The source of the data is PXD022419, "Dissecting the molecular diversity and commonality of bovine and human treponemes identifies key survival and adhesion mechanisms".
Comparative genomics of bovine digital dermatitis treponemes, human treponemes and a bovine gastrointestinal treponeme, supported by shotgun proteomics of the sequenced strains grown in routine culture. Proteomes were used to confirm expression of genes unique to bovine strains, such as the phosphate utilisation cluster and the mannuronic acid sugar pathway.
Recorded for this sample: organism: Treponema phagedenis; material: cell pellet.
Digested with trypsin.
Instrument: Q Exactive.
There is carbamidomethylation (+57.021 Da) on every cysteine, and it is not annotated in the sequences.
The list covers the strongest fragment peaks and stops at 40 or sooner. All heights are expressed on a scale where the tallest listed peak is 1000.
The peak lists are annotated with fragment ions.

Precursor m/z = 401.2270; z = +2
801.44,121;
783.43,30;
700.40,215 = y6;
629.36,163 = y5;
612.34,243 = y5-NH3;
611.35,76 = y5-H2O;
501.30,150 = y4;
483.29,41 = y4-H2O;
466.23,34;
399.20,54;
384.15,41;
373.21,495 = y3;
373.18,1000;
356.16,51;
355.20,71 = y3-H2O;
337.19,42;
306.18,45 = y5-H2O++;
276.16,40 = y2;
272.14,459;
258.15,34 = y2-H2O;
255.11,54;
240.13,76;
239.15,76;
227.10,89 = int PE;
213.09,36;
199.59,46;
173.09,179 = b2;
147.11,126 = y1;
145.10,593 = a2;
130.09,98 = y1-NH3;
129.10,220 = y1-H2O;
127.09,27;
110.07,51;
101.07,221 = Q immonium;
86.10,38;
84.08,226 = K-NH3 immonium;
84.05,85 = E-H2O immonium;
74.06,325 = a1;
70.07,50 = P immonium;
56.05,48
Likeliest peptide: TAQKPEK - 0.99
Modifications: none | Chemical formula: C34H60N10O12 | Precursor error: +0.3 ppm | Bond coverage: 6 of 6 | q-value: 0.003 | Peptide ends: one end was not made by the enzyme | Residues the ladder does not order: none